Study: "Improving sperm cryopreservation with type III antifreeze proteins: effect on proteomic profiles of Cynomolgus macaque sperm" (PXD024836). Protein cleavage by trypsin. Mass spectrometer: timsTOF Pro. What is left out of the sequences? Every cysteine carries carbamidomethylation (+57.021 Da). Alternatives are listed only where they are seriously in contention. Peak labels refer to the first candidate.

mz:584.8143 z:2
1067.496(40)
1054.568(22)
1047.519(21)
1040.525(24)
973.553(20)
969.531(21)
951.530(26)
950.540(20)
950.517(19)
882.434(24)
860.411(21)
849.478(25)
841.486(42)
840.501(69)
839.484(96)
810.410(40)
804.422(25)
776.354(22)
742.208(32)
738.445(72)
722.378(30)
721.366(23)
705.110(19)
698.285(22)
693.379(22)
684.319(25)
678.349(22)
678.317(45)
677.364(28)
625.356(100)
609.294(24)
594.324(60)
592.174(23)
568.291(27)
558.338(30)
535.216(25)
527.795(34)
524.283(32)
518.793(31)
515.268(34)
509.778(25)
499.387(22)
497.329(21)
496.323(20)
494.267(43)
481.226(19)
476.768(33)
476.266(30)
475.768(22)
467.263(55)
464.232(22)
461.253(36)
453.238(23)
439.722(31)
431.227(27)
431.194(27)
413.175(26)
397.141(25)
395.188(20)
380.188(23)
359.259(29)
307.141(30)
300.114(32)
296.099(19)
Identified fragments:
| m/z | ion |
|---|---|
| 625.356 | y5 |
| 839.484 | y7 |
| 738.445 | y6 |
| 527.795 | y9²⁺ |
| 518.793 | y9-H2O²⁺ |
| 359.259 | y3 |
| 431.194 | b4 |
| 413.175 | b4-H2O |
| 380.188 | internal IEH |
| 1054.568 | y9 |
| 475.768 | y8-NH3²⁺ |
| 950.540 | y8-NH3 |
| 496.323 | y4 |
First choice: NSQTIEHIVK (firm, 99%)
Mods: none; Formula: C50H85N15O17; Share of listed intensity explained: 26%; Backbone bonds with an ion: 6 of 9; Specificity: one end was not made by the enzyme; Residues whose order the peaks leave open: S2-Q3, I8-K10